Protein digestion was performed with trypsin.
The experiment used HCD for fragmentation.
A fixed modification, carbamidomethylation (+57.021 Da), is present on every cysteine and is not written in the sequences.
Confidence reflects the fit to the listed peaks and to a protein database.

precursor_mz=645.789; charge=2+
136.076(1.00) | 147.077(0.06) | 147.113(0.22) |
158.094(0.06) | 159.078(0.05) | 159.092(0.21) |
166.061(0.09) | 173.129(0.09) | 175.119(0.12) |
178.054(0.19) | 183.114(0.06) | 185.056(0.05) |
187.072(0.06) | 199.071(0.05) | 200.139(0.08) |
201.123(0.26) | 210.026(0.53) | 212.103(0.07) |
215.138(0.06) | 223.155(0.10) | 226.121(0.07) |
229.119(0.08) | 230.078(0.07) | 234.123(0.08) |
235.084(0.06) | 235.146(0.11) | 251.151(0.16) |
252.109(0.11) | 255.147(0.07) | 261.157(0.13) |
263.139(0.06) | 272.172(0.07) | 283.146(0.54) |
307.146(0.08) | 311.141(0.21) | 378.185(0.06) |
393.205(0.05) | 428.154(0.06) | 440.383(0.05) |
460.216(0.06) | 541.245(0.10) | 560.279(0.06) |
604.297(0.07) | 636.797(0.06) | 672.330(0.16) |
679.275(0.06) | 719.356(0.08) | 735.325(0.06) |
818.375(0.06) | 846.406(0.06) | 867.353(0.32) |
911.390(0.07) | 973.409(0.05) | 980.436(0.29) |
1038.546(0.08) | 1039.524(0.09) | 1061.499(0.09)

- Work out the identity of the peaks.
  147.113 [y1 +K], 261.157 [y2 +N], 679.275 [y5 +CEE], 867.353 [y7 +ST], 980.436 [y8 +I], 311.141 [b2 +YF], 283.146 [a2], 136.076 [immonium Y]

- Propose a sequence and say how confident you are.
  YFISTCEENK
P(correct): 0.99

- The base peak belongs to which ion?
  That's immonium Y at m/z 136.076, in other words the immonium ion of tyrosine.